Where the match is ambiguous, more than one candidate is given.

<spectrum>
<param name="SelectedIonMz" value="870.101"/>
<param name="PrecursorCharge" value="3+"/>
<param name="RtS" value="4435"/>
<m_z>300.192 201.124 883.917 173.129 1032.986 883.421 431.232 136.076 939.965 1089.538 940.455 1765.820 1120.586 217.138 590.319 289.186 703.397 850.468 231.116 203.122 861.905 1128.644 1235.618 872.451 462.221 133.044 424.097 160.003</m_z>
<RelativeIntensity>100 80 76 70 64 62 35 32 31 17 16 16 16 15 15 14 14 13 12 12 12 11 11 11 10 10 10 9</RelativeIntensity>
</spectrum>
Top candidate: SIVMIGEIGGSAEEDAAQFLKDEAK (99%)
Mods: none
Monoisotopic mass: 2607.2738 Da
Share of listed intensity explained: 82%
Bonds covered: 12 of 24
Species: Brucella abortus
Observed mass: 2607.281 Da
Order not shown by the fragments: S1-I2, G6-E7, G9-E14, A16-Q18, D22-K25
Peaks accounted for: 173.13 -> a2; 201.12 -> b2; 203.12 -> int VM-CO; 231.12 -> int VM; 300.19 -> b3; 431.23 -> b4; 462.22 -> y4; 590.32 -> y5; 703.40 -> y6; 850.47 -> y7; 883.42 -> y17²⁺; 883.92 -> y17²⁺ 13C; 939.97 -> y18²⁺; 1032.99 -> y20²⁺; 1089.54 -> y21²⁺; 1120.59 -> y10; 1235.62 -> y11; 1765.82 -> y17

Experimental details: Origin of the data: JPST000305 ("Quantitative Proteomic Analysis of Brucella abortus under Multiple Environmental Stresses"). Species of origin: Brucella abortus. Recorded for this sample: strain: 104-M; material: cells. Proteolysis: trypsin. Analysis was carried out on Q Exactive.